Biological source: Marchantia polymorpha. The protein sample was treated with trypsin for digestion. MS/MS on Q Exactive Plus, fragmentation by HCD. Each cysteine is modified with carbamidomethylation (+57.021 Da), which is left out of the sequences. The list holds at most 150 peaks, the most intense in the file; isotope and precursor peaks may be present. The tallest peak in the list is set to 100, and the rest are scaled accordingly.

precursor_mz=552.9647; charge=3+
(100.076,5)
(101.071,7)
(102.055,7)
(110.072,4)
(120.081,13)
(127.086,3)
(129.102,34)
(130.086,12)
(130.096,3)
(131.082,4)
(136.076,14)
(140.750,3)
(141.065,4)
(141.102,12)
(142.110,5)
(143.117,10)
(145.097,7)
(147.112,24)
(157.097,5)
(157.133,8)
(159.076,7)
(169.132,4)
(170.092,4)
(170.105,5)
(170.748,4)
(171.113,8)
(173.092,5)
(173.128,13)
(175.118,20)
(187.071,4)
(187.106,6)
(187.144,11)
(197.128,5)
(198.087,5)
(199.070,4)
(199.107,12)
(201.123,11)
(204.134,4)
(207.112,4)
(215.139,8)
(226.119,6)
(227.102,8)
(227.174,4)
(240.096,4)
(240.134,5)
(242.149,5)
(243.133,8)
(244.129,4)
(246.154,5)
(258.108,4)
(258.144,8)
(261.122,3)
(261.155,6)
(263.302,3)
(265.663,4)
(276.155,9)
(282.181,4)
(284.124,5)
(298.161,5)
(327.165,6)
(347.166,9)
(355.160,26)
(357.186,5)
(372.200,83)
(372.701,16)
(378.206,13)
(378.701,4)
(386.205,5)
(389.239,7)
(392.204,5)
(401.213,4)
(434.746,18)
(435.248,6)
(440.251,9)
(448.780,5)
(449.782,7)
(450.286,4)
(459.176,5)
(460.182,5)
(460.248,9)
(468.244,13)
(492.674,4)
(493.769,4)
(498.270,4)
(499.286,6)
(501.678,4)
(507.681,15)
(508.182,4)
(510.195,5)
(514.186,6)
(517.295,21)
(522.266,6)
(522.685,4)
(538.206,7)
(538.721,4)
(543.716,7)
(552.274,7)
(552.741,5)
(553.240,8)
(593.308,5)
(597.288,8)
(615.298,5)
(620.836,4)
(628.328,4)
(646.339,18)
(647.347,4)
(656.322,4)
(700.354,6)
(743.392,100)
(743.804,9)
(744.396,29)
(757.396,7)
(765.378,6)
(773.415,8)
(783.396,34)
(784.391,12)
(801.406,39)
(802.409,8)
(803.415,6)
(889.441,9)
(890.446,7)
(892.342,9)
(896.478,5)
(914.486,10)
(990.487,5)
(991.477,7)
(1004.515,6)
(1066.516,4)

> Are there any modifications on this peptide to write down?
No modification to report.

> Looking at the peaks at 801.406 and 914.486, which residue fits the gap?
Taking the difference yields 113.080, in agreement with leucine or isoleucine (L/I), residue mass 113.084.

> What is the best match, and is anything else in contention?
KLEQSGGTLPEGAIEK
Probability correct: 0.99

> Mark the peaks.
y1 147.112, y2 276.155, y3 389.239, y5 517.295, y6 646.339, y7 743.392, y7^2 372.200, b4 499.286, b7 700.354, b8 801.406, b8^2 401.213, b9 914.486, y1-H2O 129.102, y1-NH3 130.086, y2-H2O 258.144, y6-H2O 628.328, b8-H2O 783.396, b8-H2O^2 392.204, b9-H2O 896.478, a8 773.415, internal-EGA-H2O 240.096, internal-GAI 242.149, internal-EGA 258.108, internal-PEG 284.124, internal-PEGA 355.160, internal-PEGAI 468.244, internal-PEGAIE 597.288, imm. Q 101.071, imm. E 102.055, y7^2 M+1 372.701, y6 M+1 647.347, y7 M+1 744.396, b8 M+1 802.409, b8 M+2 803.415

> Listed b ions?
b4, b7, b8 and b9.

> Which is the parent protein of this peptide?
J domain-containing protein (AXG93_684s1160, A0A176W703), residues 239 to 254.

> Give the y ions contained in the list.
y1, y2, y3, y5, y6 and y7.